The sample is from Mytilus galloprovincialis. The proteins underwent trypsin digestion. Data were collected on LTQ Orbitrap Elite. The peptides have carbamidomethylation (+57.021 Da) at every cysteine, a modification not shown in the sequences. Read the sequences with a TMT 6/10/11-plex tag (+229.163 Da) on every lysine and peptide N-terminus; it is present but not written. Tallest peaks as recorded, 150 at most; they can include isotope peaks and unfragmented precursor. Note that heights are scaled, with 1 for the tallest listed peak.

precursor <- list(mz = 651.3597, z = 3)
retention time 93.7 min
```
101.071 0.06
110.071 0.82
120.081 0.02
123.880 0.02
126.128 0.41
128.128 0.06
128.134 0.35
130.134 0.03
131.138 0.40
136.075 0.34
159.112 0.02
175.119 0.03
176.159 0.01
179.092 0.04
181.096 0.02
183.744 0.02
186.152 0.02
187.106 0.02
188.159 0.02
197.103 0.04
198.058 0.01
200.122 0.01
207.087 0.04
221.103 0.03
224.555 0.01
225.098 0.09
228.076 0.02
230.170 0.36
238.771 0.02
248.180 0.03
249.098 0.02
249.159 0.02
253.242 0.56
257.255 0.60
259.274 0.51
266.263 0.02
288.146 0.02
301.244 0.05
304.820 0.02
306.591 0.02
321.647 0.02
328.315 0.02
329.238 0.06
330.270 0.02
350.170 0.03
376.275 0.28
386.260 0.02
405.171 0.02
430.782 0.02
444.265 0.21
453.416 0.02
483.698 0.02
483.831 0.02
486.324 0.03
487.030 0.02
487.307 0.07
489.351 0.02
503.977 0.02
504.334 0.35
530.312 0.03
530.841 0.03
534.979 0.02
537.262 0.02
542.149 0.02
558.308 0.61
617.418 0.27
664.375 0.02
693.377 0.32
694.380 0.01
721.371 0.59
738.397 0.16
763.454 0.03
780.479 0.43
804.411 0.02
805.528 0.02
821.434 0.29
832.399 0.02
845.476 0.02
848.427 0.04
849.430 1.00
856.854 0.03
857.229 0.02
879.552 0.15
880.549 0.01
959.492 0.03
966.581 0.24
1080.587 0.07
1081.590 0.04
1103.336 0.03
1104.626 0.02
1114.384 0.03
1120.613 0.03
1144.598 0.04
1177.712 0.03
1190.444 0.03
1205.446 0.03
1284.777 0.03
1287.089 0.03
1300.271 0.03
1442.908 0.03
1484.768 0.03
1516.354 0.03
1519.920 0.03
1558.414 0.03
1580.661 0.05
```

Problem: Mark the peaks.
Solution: 376.275: y1 +K, 504.334: y2 +Q, 617.418: y3 +I, 780.479: y4 +Y, 879.552: y5 +V, 966.581: y6 +S, 329.238: b1 +V, 444.265: b2 +D, 558.308: b3 +N, 721.371: b4 +Y, 849.430: b5 +Q, 537.262: b7^2 +HS, 486.324: y2-H2O, 487.307: y2-NH3, 763.454: y4-NH3, 832.399: b5-NH3, 301.244: a1, 530.312: a3, 693.377: a4, 821.434: a5, 159.112: int SV-CO, 187.106: int SV, 197.103: int HS-CO, 207.087: int HS-H2O, 225.098: int HS, 350.170: int SVY, 101.071: immonium Q, 110.071: immonium H, 136.075: immonium Y, 230.170: intact tag, 126.128: reporter ion, 128.128: reporter ion, 128.134: reporter ion, 130.134: reporter ion, 131.138: reporter ion, 694.380: a4 isotope, 880.549: y5 isotope

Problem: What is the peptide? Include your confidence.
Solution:
1. VDNYQHSVYIQK (0.99)

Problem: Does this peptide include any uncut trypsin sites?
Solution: Count: 0.

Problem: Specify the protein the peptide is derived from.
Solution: Uncharacterized protein (MGAL_10B016439, A0A8B6GYH3), residues 22 to 33.

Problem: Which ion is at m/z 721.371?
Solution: The ion b4 accounts for m/z 721.371: the first 4 residues (VDNY), charge 1+.